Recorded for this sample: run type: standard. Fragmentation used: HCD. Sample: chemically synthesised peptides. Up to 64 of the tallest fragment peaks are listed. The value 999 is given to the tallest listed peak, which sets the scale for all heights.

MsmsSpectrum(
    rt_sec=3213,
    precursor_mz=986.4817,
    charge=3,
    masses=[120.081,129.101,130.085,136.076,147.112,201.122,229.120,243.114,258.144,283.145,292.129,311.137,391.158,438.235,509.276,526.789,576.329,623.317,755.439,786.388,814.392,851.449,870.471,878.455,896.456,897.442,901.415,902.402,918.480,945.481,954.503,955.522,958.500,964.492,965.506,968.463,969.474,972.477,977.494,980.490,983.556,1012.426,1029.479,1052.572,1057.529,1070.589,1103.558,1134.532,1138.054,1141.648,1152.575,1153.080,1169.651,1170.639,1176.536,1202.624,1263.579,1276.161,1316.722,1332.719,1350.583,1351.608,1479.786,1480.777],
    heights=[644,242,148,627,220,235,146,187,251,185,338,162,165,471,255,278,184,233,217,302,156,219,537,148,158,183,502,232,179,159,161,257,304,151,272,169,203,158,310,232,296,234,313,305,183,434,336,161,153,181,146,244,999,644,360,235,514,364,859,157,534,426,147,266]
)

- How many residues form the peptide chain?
  Residues: 25.

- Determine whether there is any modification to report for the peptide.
  No, none to report.

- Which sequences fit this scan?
  DLSIRGIDISVFYQSSFQDYNAYQK (99%)

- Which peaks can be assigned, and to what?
  120.081 F immonium, 129.101 y1-H2O, 130.085 y1-NH3, 136.076 Y immonium, 147.112 y1, 201.122 a2, 229.120 b2, 258.144 y2-NH3, 292.129 internal-YQ, 438.235 y3, 509.276 y4, 526.789 b10-H2O^2, 576.329 b11-H2O^2, 623.317 y5, 755.439 b7, 786.388 y6, 870.471 b8, 901.415 y7, 980.490 parent-H2O^3, 983.556 b9, 1012.426 y8-NH3, 1029.479 y8, 1052.572 b10-H2O, 1070.589 b10, 1169.651 b11, 1176.536 y9, 1263.579 y10, 1316.722 b12, 1350.583 y11, 1479.786 b13

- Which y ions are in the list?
  y1, y3, y4, y5, y6, y7, y8, y9, y10 and y11.